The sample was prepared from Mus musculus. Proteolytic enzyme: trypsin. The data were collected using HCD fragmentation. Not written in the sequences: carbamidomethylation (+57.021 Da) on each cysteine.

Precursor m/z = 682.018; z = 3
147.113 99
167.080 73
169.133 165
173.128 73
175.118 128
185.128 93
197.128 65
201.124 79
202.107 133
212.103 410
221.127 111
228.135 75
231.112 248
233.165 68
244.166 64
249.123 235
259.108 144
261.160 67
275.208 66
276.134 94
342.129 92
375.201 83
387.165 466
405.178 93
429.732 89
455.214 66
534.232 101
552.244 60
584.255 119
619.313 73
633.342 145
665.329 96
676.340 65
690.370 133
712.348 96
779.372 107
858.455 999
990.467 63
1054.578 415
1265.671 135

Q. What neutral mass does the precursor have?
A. Evaluating 3 × (m/z − 1.00728) gives 2043.032 Da.

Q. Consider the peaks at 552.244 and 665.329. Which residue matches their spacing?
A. The residue mass of leucine or isoleucine (L/I) is 113.084, which matches the gap of 113.085.

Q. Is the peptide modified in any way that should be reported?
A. No.

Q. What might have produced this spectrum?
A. EFQFLNPNPVPEDLEKK (prob. 0.99)

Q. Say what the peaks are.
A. 147.113: y1, 169.133: PV-CO internal, 197.128: PV internal, 212.103: NP internal, 228.135: LN internal, 233.165: FL-CO internal, 249.123: a2, 259.108: b2-H2O, 261.160: FL internal, 275.208: y2, 276.134: FQ internal, 342.129: PED internal, 375.201: FLN internal, 387.165: b3-H2O, 405.178: b3, 429.732: y7++, 455.214: PEDL internal, 534.232: b4-H2O, 552.244: b4, 584.255: PEDLE internal, 633.342: y11++, 665.329: b5, 676.340: precursor-NH3+++, 712.348: PEDLEK internal, 779.372: b6, 858.455: y7, 990.467: b8, 1054.578: y9, 1265.671: y11